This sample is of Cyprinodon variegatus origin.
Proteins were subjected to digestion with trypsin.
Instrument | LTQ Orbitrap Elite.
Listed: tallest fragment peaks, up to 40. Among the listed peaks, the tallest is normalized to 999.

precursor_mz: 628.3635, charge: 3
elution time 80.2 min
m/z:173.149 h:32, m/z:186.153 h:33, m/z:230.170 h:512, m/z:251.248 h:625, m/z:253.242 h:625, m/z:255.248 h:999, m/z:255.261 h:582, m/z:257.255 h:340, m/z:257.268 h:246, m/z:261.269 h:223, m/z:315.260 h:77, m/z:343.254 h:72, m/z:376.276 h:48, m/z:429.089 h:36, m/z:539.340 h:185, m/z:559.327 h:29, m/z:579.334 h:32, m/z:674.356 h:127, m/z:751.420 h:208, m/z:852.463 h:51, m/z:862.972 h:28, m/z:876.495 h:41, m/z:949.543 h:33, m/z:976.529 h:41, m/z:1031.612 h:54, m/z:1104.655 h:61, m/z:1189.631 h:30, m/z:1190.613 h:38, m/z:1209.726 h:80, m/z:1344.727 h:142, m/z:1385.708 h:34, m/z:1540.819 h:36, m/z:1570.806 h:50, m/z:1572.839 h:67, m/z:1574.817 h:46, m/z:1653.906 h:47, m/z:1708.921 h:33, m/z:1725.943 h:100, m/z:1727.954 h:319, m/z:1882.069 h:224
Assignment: (+229.16)-ISEDK(+229.16)TPDYK(+229.16) [very high, 99%]
Mods: a TMT 6/10/11-plex tag on the N-terminus, a TMT 6/10/11-plex tag on K5 and a TMT 6/10/11-plex tag on K10
Chemical formula: C76[13C]12H142N15[15N]3O26
Matched intensity: 22%
Backbone bonds with an ion: 7 of 9
Neutral mass: 1882.069 Da
Assignments:
230.170  cleaved tag
315.260  a1
343.254  b1
376.276  y1
539.340  y2
559.327  b3
674.356  b4
751.420  y4
852.463  y5
1031.612  b5
1209.726  y6
1540.819  y9